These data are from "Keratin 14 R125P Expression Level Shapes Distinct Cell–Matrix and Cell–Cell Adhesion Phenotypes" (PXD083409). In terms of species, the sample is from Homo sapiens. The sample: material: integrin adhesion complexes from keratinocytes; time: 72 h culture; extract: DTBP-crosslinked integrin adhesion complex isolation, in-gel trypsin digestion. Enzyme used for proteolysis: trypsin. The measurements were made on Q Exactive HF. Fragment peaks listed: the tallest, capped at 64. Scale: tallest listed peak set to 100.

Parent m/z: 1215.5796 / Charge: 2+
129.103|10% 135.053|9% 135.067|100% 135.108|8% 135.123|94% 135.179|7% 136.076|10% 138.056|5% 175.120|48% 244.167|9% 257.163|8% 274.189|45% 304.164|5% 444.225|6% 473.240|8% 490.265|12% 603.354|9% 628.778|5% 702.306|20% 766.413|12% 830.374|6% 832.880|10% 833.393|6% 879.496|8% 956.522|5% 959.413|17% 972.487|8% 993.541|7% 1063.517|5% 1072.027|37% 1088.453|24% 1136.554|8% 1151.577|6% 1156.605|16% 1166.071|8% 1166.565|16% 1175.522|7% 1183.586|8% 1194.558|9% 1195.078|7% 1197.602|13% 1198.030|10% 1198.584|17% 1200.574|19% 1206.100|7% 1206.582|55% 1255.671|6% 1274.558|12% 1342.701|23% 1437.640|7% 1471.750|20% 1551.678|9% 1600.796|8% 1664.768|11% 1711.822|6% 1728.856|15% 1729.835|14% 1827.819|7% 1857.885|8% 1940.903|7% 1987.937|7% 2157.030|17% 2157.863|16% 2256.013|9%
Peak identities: 1206.582 (parent-H2O^2) | 175.120 (y1) | 274.189 (y2) | 1072.027 (y17^2) | 1088.453 (b9) | 1342.701 (y11) | 1471.750 (y12) | 702.306 (b6) | 959.413 (b8) | 1156.605 (y9) | 1728.856 (y14) | 766.413 (y6) | 490.265 (y4) | 1274.558 (b11) | 1664.768 (b14) | 136.076 (imm Y) | 832.880 (b14^2) | 2256.013 (b19) | 603.354 (y5) | 1551.678 (b13) | 1857.885 (y15) | 1600.796 (y13) | 473.240 (y4-NH3) | 257.163 (y2-NH3) | 879.496 (y7) | 1136.554 (y18^2) | 993.541 (y8) | 1827.819 (b15) | 1940.903 (b16) | 1437.640 (b12) | 830.374 (b7) | 1255.671 (y10) | 1711.822 (y14-NH3) | 444.225 (b4) | 1063.517 (y17-NH3^2) | 628.778 (b11-H2O^2)
Potential peptides: {"SAEREEQEESVYNLYISEVR": "99%"}
Precursor error: +4.1 ppm
Intensity explained: 54%
Backbone bonds with an ion: 17 of 19
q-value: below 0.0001
Taxon: Homo sapiens
Measured neutral mass: 2429.145 Da
Order not shown by the fragments: S1-A2, S17-E18